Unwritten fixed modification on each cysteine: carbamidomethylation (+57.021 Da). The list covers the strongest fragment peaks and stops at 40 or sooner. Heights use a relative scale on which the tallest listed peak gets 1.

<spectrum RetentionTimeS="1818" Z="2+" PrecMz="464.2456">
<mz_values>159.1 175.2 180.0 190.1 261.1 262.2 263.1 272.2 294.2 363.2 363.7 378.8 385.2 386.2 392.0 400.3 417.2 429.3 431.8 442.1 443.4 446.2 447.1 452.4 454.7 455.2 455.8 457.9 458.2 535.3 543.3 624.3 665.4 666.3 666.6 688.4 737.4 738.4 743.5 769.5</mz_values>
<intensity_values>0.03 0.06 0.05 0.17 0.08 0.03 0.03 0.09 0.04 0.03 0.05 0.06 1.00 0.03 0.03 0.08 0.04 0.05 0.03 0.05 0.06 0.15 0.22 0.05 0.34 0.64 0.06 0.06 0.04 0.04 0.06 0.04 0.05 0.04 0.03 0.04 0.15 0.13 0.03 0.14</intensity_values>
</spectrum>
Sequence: GTPEGTLPR, confident
Monoisotopic mass: 926.4821 Da
Precursor mass error: -5.9 ppm
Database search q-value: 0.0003
Organism: Prymnesium parvum
Observed mass: 926.477 Da
Ions assigned: b2 at 159.1, y1 at 175.2, y2 at 272.2, b4 or y3 at 385.2, b5 at 442.1, parent-H2O++ at 455.2, y7 at 769.5

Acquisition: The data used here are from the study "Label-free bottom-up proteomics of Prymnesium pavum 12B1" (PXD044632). Sample source (organism): Prymnesium parvum. Recorded for this sample: strain: 12B1; material: lyophilized cell pellet; extract: tryptic peptides (urea/SDS lysate). Proteins were subjected to digestion with trypsin. Spectra were acquired by CID fragmentation; the instrument was Orbitrap Fusion. Fragment m/z values are accurate only to about 0.5.